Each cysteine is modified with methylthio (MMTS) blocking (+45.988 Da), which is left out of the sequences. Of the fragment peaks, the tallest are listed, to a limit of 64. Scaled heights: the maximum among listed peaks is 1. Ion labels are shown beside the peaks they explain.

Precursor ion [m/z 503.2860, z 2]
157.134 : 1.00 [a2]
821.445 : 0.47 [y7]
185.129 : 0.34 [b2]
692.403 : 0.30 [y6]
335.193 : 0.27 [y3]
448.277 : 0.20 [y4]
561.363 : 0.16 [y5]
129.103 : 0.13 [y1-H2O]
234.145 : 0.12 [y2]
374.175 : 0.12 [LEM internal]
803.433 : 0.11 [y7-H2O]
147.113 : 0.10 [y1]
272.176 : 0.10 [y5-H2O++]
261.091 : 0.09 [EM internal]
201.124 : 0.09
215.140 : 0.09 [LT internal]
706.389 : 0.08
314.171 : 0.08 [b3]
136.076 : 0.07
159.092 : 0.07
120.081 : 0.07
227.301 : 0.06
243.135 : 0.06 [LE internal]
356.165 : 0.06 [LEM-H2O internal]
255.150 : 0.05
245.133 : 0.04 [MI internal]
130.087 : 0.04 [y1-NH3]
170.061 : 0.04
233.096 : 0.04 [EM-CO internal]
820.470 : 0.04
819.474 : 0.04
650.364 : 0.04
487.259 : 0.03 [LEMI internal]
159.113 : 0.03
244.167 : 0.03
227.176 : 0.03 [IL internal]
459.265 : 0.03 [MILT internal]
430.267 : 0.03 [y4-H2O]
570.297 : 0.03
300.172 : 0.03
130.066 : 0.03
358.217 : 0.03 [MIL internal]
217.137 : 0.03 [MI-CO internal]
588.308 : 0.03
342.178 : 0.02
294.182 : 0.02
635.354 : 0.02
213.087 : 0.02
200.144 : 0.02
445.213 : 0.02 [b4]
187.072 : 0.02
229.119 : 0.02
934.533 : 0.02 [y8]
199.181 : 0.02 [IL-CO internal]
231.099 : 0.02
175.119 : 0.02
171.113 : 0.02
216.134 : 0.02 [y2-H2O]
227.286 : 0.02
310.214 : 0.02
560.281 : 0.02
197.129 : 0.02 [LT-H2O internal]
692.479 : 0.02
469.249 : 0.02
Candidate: ALEMILTSK
ID confidence: firm
Modifications: none | Theoretical neutral mass: 1004.5576 Da | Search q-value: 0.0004 | Order not shown by the fragments: none

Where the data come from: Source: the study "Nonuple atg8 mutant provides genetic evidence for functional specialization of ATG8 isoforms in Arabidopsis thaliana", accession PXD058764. In terms of species, the sample is from Arabidopsis thaliana. Conditions of this sample: strain: Col-0; material: seedlings, 7-day-old; extract: streptavidin pull-down of biotinylated proteins, on-bead trypsin digest. Proteolytic enzyme: trypsin. Fragment spectra were generated by HCD and measured on Orbitrap Exploris 480.